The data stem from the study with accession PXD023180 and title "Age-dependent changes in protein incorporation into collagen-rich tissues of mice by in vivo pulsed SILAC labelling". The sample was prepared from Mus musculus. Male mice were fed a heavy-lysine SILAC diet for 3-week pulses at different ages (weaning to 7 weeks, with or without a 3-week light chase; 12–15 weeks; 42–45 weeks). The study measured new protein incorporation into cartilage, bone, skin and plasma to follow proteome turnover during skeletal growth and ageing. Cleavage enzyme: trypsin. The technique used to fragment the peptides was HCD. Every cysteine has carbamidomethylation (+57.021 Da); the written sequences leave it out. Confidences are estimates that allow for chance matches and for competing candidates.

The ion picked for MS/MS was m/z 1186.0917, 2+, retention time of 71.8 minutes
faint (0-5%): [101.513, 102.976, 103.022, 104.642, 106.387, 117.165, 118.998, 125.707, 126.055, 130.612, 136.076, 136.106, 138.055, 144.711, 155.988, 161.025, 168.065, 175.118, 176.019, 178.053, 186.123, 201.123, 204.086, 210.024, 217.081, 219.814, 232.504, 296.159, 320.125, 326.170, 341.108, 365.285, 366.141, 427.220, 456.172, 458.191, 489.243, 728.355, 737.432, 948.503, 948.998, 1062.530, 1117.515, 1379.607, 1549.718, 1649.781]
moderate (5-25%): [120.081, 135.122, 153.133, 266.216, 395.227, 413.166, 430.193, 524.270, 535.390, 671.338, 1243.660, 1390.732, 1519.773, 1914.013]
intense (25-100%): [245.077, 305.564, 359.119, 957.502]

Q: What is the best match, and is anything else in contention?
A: DENVPPTVEFGPEYFDGLVIK(+6.02)
Reliability: 99%

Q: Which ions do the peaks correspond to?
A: immonium F = 120.08, y1-H2O+ = 135.12, immonium Y = 136.08, y1-NH3+ = 136.11, y1+ = 153.13, internal TV = 201.12, a2+ = 217.08, b2+ = 245.08, y2+ = 266.22, internal PPT = 296.16, internal FDG = 320.13, b3-H2O+ = 341.11, b3+ = 359.12, y3+ = 365.29, internal VPPT = 395.23, internal PTVE = 427.22, a4+ = 430.19, b4+ = 458.19, internal PPTVE = 524.27, y5+ = 535.39, internal PPTVEF = 671.34, y17-H2O++ = 948.50, y17-H2O++ M+1 = 949.00, y17++ = 957.50, y11+ = 1243.66, y12+ = 1390.73, y13+ = 1519.77, y17+ = 1914.01

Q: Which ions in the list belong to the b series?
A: b2, b3 and b4.